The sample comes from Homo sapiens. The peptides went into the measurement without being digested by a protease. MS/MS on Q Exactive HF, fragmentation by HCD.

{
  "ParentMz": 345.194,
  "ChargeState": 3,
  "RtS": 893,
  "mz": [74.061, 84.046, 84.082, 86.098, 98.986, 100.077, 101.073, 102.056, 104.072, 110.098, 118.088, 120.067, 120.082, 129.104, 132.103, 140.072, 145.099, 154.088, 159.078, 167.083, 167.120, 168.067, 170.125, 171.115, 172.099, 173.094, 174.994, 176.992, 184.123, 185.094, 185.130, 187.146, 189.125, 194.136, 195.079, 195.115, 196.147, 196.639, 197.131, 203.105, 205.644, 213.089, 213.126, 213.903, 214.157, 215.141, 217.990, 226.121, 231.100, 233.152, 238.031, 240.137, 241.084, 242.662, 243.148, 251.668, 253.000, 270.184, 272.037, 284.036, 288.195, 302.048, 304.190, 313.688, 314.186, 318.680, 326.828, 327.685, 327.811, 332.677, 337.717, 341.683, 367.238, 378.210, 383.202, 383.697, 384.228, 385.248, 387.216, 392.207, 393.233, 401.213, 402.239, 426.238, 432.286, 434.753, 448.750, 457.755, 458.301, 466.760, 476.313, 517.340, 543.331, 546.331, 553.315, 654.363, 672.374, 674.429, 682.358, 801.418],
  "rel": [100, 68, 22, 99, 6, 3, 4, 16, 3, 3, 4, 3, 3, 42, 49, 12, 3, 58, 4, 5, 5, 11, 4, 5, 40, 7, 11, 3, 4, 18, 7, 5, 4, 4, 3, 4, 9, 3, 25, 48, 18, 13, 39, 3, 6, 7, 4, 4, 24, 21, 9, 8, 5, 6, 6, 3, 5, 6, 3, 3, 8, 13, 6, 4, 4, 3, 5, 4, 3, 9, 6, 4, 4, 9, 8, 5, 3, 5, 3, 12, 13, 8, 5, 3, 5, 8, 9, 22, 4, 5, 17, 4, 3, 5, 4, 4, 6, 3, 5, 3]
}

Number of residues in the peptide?
9 amino acid residues.

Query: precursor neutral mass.
1032.560 Da [(m/z − 1.00728) × 3].

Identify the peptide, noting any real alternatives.
TEEKNKATL (99%)

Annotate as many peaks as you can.
132.10 is y1, 233.15 is y2, 304.19 is y3, 432.29 is y4, 546.33 is y5, 674.43 is y6, 337.72 is y6^2+, 402.24 is y7^2+, 466.76 is y8^2+, 231.10 is b2, 801.42 is b7, 401.21 is b7^2+, 215.14 is y2-18, 393.23 is y7-18^2+, 457.76 is y8-18^2+, 213.09 is b2-18, 392.21 is b7-18^2+, 74.06 is a1, 203.11 is a2, 314.19 is internal NKA, 84.05 is E-18 immonium, 84.08 is K-17 immonium, 86.10 is L/I immonium, 102.06 is E immonium

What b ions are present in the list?
b2 and b7.

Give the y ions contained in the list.
y1, y2, y3, y4, y5, y6, y7 and y8.

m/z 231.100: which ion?
It is b2 at m/z 231.100: the first 2 residues (TE), charge 1+.